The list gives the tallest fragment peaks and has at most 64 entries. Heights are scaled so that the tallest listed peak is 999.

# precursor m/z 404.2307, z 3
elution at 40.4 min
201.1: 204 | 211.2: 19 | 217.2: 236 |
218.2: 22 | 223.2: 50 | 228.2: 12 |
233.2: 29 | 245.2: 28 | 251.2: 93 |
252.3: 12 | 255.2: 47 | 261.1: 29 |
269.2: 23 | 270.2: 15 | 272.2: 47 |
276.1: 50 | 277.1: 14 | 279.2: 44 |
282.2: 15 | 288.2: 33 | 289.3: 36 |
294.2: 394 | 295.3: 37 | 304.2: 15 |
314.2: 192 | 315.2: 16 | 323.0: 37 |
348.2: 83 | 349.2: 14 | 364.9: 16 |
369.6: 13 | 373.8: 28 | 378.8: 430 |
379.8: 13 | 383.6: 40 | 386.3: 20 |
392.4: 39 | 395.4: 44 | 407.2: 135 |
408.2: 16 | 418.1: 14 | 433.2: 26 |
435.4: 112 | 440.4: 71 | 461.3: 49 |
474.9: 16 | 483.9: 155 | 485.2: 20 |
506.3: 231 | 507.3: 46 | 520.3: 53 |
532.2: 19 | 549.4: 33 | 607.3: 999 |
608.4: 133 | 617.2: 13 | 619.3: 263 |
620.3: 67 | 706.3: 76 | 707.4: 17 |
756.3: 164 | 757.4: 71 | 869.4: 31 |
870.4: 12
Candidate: LMPIHLAYPR
Reliability: 99%
Competing matches: none in contention
Formula: C57H91N15O12S; Monoisotopic mass: 1209.6692 Da; Mass error: +0.9 ppm; Matched intensity: 41%; Bonds covered: 7 of 9; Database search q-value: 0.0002; Species: Bacillus subtilis
Peak labels:
272.2 y2
506.3 y4
619.3 y5
756.3 y6
378.8 y6++
869.4 y7
483.9 y8++
549.4 y9++
245.2 b2
255.2 y2-NH3
217.2 a2
314.2 a3
435.4 y3 or y7++
507.3 y4 13C
620.3 y5 13C
757.4 y6 13C
870.4 y7 13C

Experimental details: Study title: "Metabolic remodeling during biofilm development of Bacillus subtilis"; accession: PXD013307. Sample: Bacillus subtilis subsp. subtilis NCIB 3610 = ATCC 6051 = DSM 10. Recorded for this sample: strain: NCIB 3610; material: pellicle biofilm cells; time: 32 h. For digestion, trypsin was used. Spectra were acquired by HCD fragmentation. Fragment m/z values are accurate only to about 0.5.